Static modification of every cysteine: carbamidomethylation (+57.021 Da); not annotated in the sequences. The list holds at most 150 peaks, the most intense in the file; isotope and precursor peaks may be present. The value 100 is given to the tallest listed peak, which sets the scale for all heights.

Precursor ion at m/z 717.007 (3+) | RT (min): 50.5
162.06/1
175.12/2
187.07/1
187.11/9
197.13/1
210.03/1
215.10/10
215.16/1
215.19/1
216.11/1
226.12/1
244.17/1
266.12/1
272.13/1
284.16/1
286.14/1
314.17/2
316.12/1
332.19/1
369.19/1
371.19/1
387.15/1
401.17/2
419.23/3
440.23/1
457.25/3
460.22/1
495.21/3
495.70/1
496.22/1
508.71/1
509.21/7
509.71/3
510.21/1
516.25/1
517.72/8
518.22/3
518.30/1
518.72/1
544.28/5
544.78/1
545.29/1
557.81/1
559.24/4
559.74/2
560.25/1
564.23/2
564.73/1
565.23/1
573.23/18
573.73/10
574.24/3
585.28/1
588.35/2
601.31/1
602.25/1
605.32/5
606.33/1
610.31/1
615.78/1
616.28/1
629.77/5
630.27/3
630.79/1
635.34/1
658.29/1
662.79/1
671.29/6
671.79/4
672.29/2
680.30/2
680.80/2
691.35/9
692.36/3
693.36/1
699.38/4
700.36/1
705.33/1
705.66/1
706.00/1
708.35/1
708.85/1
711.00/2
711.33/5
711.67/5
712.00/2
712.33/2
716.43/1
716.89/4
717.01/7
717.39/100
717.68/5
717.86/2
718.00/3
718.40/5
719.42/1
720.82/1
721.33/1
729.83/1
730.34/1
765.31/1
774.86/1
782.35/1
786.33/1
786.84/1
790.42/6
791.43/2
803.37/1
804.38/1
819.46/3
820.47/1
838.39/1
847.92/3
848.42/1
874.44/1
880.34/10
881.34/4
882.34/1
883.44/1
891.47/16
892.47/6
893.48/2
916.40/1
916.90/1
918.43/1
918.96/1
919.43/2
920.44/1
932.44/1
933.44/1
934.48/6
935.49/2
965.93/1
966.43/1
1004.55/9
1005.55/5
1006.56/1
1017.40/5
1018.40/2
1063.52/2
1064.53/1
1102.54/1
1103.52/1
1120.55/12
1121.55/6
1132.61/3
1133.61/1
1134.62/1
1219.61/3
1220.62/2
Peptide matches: {"[Acetyl]-SRDSNYDHQITVFSPQGR": 0.99}
Elemental formula: C91H137N29O32
Calculated monoisotopic mass: 2147.9984 Da
Matched intensity: 41%
Bond coverage: 12 of 17
Protein: Proteasome subunit alpha type (Esi_0188_0013, D7FPB2)
Protein's organism: Ectocarpus siliculosus
Neutral mass: 2147.999 Da
Identified fragments:
175.12	y1
226.12	PQ internal
266.12	HQ internal
272.13	RD internal
440.23	y4-17
457.25	y4
460.22	FSPQ internal
509.21	b8(2+)
509.71	b8(2+) 13C
510.21	b8(2+) 13C2
544.28	y5
545.29	y5 13C
557.81	y10-18(2+)
564.23	b9-18(2+)
564.73	b9-18(2+) 13C
565.23	b9-18(2+) 13C2
573.23	b9(2+)
573.73	b9(2+) 13C
574.24	b9(2+) 13C2
602.25	b5
629.77	b10(2+)
630.27	b10(2+) 13C
635.34	y11(2+)
671.29	b11-18(2+)
671.79	b11-18(2+) 13C
672.29	b11-18(2+) 13C2
680.30	b11(2+)
680.80	b11(2+) 13C
691.35	y6
692.36	y6 13C
693.36	y6 13C2
711.00	p-18(3+)
711.33	p-17(3+)
711.67	p-17(3+) 13C
712.00	p-17(3+) 13C2
712.33	p-17(3+) 13C3
720.82	b12-18(2+)
721.33	b12-18(2+) 13C
729.83	b12(2+)
765.31	b6
790.42	y7
791.43	y7 13C
803.37	b13(2+)
874.44	y8-17
880.34	b7
881.34	b7 13C
882.34	b7 13C2
891.47	y8
892.47	y8 13C
893.48	y8 13C2
932.44	y16(2+)
1004.55	y9
1005.55	y9 13C
1006.56	y9 13C2
1017.40	b8
1018.40	b8 13C
1132.61	y10

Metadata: Taxonomy: Ectocarpus siliculosus. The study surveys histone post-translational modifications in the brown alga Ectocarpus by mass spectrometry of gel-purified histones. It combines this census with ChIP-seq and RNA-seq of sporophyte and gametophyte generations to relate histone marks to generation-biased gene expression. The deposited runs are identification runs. Conditions of this sample: strain: Ec32; material: histones from isolated nuclei; extract: acid-extracted histones, SDS-PAGE gel band, protease digest. The peptides result from digestion with trypsin. Setup: Q Exactive HF-X, HCD.